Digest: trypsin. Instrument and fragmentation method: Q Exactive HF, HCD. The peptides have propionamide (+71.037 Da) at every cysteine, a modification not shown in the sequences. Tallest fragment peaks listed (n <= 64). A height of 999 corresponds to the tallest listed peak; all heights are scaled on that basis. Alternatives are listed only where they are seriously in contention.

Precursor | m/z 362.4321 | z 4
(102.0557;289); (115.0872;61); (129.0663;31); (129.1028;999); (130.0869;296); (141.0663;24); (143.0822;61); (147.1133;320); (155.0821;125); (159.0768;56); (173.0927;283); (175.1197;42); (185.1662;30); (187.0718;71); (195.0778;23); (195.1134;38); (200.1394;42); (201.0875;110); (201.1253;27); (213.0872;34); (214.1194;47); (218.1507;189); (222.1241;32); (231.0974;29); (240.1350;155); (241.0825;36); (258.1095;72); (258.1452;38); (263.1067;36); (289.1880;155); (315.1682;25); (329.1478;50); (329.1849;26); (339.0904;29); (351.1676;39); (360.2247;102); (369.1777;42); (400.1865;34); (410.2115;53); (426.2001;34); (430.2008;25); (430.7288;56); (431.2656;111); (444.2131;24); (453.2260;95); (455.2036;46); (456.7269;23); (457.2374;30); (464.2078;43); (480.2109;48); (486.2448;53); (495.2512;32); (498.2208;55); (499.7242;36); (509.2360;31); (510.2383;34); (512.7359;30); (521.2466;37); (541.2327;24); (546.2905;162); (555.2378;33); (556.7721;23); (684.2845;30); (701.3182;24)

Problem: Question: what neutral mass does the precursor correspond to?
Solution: 1445.699 Da, from (m/z − 1.00728) × 4.

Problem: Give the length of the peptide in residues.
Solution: The peptide has 14 residues.

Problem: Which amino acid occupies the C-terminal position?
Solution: Residue: lysine (K).

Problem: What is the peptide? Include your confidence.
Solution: AEEKEGEKDAAAAK
Reliability: high, 99%
Other possibilities: -

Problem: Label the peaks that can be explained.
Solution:
y1-H2O: 129.1028
y1: 147.1133
y1-NH3: 130.0869
Imm-E: 102.0557
a2: 173.0927
y2: 218.1507
y6: 546.2905
y3: 289.1880
y5: 431.2656
b2: 201.0875
y4: 360.2247
DAA internal: 258.1095
y9++: 430.7288
y10-H2O++: 486.2448
DAAA internal: 329.1478
AAA internal: 214.1194
y2-H2O: 200.1394
b9-H2O++: 499.7242
y10++: 495.2512
y2-NH3: 201.1253
y7-NH3++: 329.1849
KEG internal: 315.1682
EKEG internal: 444.2131

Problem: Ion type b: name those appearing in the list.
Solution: b2.

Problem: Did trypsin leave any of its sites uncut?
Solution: After K4 and K8; 2 in total.

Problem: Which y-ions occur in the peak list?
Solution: y1, y2, y3, y4, y5, y6, y9 and y10.